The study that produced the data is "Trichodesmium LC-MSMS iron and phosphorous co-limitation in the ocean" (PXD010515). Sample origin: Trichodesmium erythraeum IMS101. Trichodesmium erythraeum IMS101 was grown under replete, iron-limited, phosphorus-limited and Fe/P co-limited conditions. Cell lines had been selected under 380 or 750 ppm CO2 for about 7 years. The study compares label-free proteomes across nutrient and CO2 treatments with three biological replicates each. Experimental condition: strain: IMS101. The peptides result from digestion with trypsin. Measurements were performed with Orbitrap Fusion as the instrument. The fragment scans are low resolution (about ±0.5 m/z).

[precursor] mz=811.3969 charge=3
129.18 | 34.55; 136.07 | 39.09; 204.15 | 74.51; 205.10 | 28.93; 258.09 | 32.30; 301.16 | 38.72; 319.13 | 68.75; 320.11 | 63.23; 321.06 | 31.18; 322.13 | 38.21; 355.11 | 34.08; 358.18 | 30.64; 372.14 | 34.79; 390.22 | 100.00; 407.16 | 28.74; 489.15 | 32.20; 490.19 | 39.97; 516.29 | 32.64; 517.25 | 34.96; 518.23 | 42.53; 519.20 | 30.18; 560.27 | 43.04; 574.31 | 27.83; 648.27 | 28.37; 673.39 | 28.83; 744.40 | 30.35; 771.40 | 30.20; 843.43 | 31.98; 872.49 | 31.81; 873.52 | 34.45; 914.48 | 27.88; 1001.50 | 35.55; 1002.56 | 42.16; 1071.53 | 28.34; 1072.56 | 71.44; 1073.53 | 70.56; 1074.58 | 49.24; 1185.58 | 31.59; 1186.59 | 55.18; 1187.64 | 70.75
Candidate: AGENYEEVFVGAHDAVAIAVAN[Deamidated]GK
Certainty: 0.98
Formula: C107H162N28O37 | Monoisotopic mass: 2431.1656 Da | Error: +1.4 ppm | Share of listed intensity explained: 44% | Cleavages seen: 13 of 23 | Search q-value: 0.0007 | Measured neutral mass: 2431.169 Da | Order not fixed by the main ion series: A1-E3, Y5-V8, F9-V10, G11-D14, G23-K24
Matched peaks: 204.15 y2, 319.13 y3, 390.22 y4, 489.15 y5, 560.27 y6, 673.39 y7, 744.40 y8, 843.43 y9, 914.48 y10, 648.27 y14++, 771.40 y16++, 258.09 b3, 372.14 b4, 301.16 y3-H2O, 407.16 y13-H2O+++, 355.11 b4-NH3, 129.18 b2 or y1-H2O, 136.07 Y immonium